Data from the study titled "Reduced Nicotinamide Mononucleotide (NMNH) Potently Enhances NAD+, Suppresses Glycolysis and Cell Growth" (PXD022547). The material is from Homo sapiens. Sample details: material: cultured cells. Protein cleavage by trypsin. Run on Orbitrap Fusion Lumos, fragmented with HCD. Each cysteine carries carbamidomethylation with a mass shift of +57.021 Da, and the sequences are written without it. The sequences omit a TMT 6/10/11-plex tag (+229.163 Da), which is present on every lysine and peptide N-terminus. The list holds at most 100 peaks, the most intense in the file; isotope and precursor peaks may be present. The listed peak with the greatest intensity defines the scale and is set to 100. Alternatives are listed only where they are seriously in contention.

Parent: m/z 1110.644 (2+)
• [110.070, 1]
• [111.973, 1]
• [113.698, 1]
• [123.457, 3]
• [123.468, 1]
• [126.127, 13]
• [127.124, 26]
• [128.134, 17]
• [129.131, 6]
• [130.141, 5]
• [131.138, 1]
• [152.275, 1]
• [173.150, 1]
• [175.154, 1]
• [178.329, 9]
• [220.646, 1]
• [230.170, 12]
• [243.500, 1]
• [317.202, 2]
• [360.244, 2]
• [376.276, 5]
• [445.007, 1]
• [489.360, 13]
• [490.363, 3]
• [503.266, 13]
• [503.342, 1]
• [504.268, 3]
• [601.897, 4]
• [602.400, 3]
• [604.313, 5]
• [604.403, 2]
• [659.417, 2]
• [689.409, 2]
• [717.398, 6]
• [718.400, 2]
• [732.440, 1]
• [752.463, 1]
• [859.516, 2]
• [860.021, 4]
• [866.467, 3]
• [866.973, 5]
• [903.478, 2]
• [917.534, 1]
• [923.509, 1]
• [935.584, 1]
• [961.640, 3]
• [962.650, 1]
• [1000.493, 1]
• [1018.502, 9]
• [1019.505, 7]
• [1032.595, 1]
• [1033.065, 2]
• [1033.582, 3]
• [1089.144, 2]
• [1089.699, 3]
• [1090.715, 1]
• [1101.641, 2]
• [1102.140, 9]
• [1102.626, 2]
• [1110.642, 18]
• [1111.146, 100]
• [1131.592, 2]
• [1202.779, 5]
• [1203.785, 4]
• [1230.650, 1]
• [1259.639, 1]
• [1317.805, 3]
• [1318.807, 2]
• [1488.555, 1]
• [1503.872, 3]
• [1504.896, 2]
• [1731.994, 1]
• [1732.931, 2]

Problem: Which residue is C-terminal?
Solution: K, that is, lysine.

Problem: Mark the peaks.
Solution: 126.127 [reporter ion], 127.124 [reporter ion], 128.134 [reporter ion], 129.131 [reporter ion], 130.141 [reporter ion], 131.138 [reporter ion], 230.170 [intact tag], 317.202 [b1], 360.244 [a2], 376.276 [y1], 489.360 [y2], 490.363 [y2 M+1], 503.266 [b3], 504.268 [b3 M+1], 601.897 [y6 2+], 602.400 [y6 2+ M+1], 604.313 [b4], 659.417 [y7 2+], 717.398 [b5], 718.400 [b5 M+1], 859.516 [y10 2+], 860.021 [y10 2+ M+1], 866.467 [b11 2+], 866.973 [b11 2+ M+1], 903.478 [b6], 961.640 [y4], 962.650 [y4 M+1], 1000.493 [b7-H2O], 1018.502 [b7], 1019.505 [b7 M+1], 1089.699 [y5], 1101.641 [precursor-H2O 2+], 1102.140 [precursor-NH3 2+], 1110.642 [precursor 2+], 1131.592 [b8], 1202.779 [y6], 1203.785 [y6 M+1], 1259.639 [b9], 1317.805 [y7], 1318.807 [y7 M+1]

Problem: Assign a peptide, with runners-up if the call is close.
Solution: SADTLWDIQKDLK
Certainty: 0.99

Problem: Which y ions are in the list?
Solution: y1, y2, y4, y5, y6, y7 and y10.

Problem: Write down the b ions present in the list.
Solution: b1, b3, b4, b5, b6, b7, b8, b9 and b11.